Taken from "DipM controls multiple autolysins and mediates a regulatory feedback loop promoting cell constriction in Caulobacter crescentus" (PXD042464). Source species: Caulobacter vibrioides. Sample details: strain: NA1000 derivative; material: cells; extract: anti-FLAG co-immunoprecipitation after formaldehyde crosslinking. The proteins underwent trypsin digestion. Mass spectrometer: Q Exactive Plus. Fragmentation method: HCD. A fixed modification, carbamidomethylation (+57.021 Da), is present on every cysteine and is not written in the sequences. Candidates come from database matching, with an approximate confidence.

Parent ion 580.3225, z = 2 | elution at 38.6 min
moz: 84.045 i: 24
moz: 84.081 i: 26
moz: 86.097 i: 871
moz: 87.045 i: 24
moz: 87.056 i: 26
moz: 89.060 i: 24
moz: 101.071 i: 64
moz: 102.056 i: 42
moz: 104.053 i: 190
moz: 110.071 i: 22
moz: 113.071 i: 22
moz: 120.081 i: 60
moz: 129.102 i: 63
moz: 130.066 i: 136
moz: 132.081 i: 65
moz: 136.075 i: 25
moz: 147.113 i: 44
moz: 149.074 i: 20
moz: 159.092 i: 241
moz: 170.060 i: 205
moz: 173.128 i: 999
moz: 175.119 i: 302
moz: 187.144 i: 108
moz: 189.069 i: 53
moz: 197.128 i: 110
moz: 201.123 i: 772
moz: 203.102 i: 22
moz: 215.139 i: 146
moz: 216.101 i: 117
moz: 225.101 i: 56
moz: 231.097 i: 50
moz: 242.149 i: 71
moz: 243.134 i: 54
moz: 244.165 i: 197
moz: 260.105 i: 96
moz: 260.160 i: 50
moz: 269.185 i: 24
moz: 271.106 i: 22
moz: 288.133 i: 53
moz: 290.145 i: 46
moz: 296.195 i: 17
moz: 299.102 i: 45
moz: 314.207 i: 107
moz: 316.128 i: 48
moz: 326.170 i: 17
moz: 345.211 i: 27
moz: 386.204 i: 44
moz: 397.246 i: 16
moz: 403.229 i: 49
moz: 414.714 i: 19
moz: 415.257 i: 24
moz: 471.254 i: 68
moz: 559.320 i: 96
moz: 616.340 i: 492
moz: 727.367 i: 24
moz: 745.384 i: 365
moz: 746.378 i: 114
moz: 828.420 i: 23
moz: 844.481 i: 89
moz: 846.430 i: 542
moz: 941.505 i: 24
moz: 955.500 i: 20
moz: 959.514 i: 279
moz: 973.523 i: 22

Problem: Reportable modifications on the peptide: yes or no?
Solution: No.

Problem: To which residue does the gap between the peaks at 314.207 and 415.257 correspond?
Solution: The match is threonine (T): gap 101.050, residue mass 101.048.

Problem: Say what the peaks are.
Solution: 175.119 y1, 290.145 y2, 403.229 y3, 559.320 y5, 616.340 y6, 745.384 y7, 846.430 y8, 959.514 y9, 201.123 b2, 314.207 b3, 415.257 b4, 386.204 y3-17, 727.367 y7-18, 828.420 y8-18, 414.714 y8-18(2+), 941.505 y9-18, 471.254 y9-18(2+), 296.195 b3-18, 397.246 b4-18, 173.128 a2, 187.144 internal-LT-28, 197.128 internal-LT-18, 203.102 internal-TE-28, 215.139 internal-LT, 231.097 internal-TE, 84.045 Imm-E-18, 86.097 Imm-L/I, 102.056 Imm-E

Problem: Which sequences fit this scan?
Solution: SLLTEGGVLDR, 99%

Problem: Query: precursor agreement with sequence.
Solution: By calculation the m/z is 580.3195, which means an error of +5.2 ppm.

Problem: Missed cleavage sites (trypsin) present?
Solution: There are none.

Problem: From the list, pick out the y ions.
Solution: y1, y2, y3, y5, y6, y7, y8 and y9.

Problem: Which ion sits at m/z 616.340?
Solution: Ion: y6. m/z: 616.340. Corresponds to the last 6 residues (GGVLDR), charge 1+.